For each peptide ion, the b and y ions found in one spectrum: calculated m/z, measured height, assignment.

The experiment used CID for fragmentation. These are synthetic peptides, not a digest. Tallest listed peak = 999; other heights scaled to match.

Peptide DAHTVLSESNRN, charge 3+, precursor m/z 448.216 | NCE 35
(133.06, 19) y1;
(245.62, 166) y4^2+;
(289.16, 55) y2;
(310.14, 148) y5^2+;
(319.17, 240) b6^2+;
(353.66, 592) y6^2+;
(362.68, 204) b7^2+;
(403.20, 314) y3;
(410.20, 92) y7^2+;
(425.18, 37) b4;
(427.21, 462) b8^2+;
(470.72, 222) b9^2+;
(490.24, 999) y4;
(524.25, 222) b5;
(527.74, 37) b10^2+;
(605.79, 333) b11^2+;
(619.28, 240) y5;
(637.33, 537) b6;
(706.31, 222) y6;
(724.36, 148) b7;
(853.41, 55) b8

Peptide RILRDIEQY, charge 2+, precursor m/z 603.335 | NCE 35
(182.08, 62) y1;
(270.19, 104) b2;
(310.14, 146) y2;
(327.71, 999) b5^2+;
(383.28, 125) b3;
(384.25, 104) b6^2+;
(439.18, 42) y3;
(448.77, 978) b7^2+;
(468.74, 21) y7^2+;
(512.80, 583) b8^2+;
(539.38, 104) b4;
(552.27, 125) y4;
(654.40, 270) b5;
(823.39, 21) y6;
(896.53, 42) b7;
(936.48, 125) y7;
(1024.59, 42) b8;
(1049.56, 146) y8

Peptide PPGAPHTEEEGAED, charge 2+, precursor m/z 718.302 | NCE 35
(263.09, 20) y2;
(323.17, 40) b4;
(391.15, 70) y4;
(458.71, 20) b9^2+;
(520.19, 60) y5;
(523.23, 90) b10^2+;
(551.74, 200) b11^2+;
(557.28, 60) b6;
(587.26, 320) b12^2+;
(621.25, 60) y12^2+;
(649.23, 30) y6;
(651.78, 999) b13^2+;
(658.33, 30) b7;
(669.78, 140) y13^2+;
(778.27, 10) y7;
(787.37, 80) b8;
(879.32, 30) y8;
(916.42, 90) b9;
(1045.46, 120) b10;
(1102.48, 30) b11;
(1113.43, 40) y10;
(1173.52, 150) b12

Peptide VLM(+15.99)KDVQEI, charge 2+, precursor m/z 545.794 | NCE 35
(213.16, 206) b2;
(244.65, 15) b4^2+;
(261.14, 191) y2;
(351.70, 29) b6^2+;
(360.20, 118) b3;
(389.20, 176) y3;
(415.73, 176) b7^2+;
(439.72, 220) y7^2+;
(480.25, 999) b8^2+;
(488.27, 191) y4;
(496.26, 279) y8^2+;
(603.30, 103) y5;
(702.39, 294) b6;
(731.39, 264) y6;
(830.44, 970) b7;
(878.43, 764) y7;
(959.49, 250) b8

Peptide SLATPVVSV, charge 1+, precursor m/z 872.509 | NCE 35
(304.19, 24) y3;
(373.21, 49) b4;
(470.26, 12) b5;
(500.31, 999) y5;
(569.33, 268) b6;
(601.36, 195) y6;
(668.40, 792) b7;
(672.39, 85) y7;
(755.43, 268) b8

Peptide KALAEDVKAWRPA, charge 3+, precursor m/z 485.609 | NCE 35
(187.11, 30) y2;
(200.14, 20) b2;
(300.67, 50) y5^2+;
(343.21, 50) y3;
(364.71, 100) y6^2+;
(384.26, 20) b4;
(414.25, 999) y7^2+;
(428.25, 20) b8^2+;
(463.77, 60) b9^2+;
(471.76, 50) y8^2+;
(513.30, 20) b5;
(529.29, 120) y4;
(536.28, 30) y9^2+;
(556.81, 20) b10^2+;
(571.80, 60) y10^2+;
(600.33, 420) y5;
(628.33, 929) b6;
(634.86, 20) b11^2+;
(663.86, 360) y12^2+;
(683.39, 10) b12^2+;
(727.40, 70) b7;
(728.42, 70) y6;
(827.49, 10) y7;
(855.49, 10) b8